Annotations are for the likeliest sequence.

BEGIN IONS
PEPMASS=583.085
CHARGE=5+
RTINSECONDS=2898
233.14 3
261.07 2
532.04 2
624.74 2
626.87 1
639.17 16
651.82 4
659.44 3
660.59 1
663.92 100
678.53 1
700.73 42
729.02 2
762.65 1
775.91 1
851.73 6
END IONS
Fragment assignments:
233.14 a(2)
851.73 y(21)+++
Leading candidate: IFVGGIKEDTEEHHLRDYFEQ(deam)YGK, probability 20%; alternatively IFVGGIKEDTEEHHLRDYFEQYGK picked at isotope +1, probability 20%; alternatively IFVGGIKEDTEEHHLR(cit)DYFEQYGK, probability 5%

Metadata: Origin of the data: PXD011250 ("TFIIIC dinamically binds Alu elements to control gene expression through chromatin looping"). The origin of the sample is Homo sapiens. Recorded for this sample: extract: chromatin immunoprecipitation, on-bead tryptic digest. The protease here was trypsin. Fragmentation was carried out by CID, with LTQ Orbitrap Velos as the instrument. The fragment scans are low resolution (about ±0.5 m/z).